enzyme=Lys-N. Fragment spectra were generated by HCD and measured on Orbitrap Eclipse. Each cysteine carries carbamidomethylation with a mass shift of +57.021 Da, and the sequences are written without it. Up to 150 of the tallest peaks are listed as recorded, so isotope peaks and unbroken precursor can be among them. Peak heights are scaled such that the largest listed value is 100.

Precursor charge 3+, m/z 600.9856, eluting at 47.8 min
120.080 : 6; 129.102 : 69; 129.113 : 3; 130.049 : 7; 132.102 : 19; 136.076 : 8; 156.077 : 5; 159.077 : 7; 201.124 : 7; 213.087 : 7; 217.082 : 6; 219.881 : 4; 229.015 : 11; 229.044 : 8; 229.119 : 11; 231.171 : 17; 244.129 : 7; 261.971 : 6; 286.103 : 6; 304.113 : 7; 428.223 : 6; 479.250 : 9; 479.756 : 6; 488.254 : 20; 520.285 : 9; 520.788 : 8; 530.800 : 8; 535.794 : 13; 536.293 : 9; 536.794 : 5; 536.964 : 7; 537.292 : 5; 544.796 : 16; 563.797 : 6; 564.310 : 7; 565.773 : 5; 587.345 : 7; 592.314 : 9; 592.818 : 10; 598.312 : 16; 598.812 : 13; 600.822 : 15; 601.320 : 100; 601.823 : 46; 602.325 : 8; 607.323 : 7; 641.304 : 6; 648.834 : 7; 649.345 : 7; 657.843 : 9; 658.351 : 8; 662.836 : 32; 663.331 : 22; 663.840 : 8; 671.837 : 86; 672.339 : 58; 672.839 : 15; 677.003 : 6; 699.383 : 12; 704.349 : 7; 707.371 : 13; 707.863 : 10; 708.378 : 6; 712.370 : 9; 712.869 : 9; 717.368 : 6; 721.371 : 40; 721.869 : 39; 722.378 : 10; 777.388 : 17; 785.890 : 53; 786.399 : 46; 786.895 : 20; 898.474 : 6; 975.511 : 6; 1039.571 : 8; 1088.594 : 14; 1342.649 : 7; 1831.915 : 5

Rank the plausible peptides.
1) KRQAQSPSGVSSEVEVL (confident, 99%)

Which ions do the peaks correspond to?
immonium R: 129.11
y1: 132.10
internal-EV-CO: 201.12
internal-SE: 217.08
internal-EV: 229.12
y2: 231.17
internal-SGV: 244.13
internal-SSE-H2O: 286.10
internal-SSE: 304.11
b10++: 520.29
b10++ iso1: 520.79
b11++: 563.80
b12-H2O++: 598.31
b12-H2O++ iso1: 598.81
b12++: 607.32
b13-H2O++: 662.84
b13++: 671.84
b13++ iso1: 672.34
b13++ iso2: 672.84
b6: 699.38
b14-H2O++: 712.37
b14-H2O++ iso1: 712.87
b14++: 721.37
b14++ iso1: 721.87
b15-NH3++: 777.39
b15++: 785.89
b10: 1039.57
b13: 1342.65

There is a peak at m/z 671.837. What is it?
m/z 671.837, ion b13++, the first 13 residues (KRQAQSPSGVSSE), charge 2+.

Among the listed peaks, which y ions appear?
y1 and y2.

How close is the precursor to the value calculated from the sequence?
Theory gives m/z 600.9865; the error is then -1.5 ppm.